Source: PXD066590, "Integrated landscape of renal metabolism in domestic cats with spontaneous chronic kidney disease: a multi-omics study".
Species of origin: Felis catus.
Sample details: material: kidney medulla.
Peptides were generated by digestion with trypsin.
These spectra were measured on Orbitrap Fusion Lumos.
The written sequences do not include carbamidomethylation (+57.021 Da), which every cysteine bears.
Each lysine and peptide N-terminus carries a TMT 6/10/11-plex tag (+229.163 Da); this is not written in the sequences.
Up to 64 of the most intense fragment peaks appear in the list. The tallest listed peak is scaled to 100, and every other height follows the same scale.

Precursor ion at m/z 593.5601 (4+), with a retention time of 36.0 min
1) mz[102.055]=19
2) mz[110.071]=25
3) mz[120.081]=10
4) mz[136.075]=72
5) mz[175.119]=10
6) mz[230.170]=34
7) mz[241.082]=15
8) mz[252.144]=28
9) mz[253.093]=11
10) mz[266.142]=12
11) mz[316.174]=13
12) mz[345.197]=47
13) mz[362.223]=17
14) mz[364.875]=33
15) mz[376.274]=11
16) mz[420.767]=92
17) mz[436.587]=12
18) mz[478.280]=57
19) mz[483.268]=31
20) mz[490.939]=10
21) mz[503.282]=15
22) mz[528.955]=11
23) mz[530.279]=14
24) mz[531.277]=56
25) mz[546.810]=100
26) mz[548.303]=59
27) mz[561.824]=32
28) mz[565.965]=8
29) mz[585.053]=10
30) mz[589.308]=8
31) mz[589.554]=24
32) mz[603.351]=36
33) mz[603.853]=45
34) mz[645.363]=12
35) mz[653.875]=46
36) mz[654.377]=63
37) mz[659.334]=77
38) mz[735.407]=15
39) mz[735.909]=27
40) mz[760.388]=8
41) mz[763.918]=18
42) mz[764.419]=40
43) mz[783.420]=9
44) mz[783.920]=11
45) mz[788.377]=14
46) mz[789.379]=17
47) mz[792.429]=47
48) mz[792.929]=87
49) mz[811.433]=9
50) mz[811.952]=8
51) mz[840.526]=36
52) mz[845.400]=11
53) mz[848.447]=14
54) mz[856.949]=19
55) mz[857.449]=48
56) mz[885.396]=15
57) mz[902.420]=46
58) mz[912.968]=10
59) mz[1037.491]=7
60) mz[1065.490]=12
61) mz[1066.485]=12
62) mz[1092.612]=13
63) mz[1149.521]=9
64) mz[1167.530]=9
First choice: DWQEGGYTIHDKPNPR (99%)
Modified residues: only the fixed ones; Elemental formula: C100[13C]8H161N27[15N]2O31; Monoisotopic mass: 2370.2122 Da; Precursor error: -0.4 ppm; Share of listed intensity explained: 73%; Protein: long-chain-fatty-acid--CoA ligase (ACSL4, A0ABI7XE63); Measured neutral mass: 2370.211 Da
Labelled peaks: y1 175.12, y4 483.27, y5 840.53, y5^2 420.77, y6^2 478.28, y7 1092.61, y7^2 546.81, y7^3 364.88, y8^2 603.35, y9^2 653.88, y10^2 735.41, y11^2 763.92, y12^2 792.43, y13^2 856.95, b1 345.20, b2 531.28, b3 659.33, b4 788.38, b5 845.40, b6 902.42, b7 1065.49, y9-NH3^2 645.36, y12-H2O^2 783.42, y12-NH3^2 783.92, b6-NH3 885.40, a2 503.28, a4 760.39, a7 1037.49, parent-NH3^4 589.31, int(HD) 253.09, immonium E 102.06, immonium H 110.07, immonium Y 136.08, cleaved tag 230.17, y8^2 M+1 603.85, y9^2 M+1 654.38, y12^2 M+1 792.93, b7 M+1 1066.49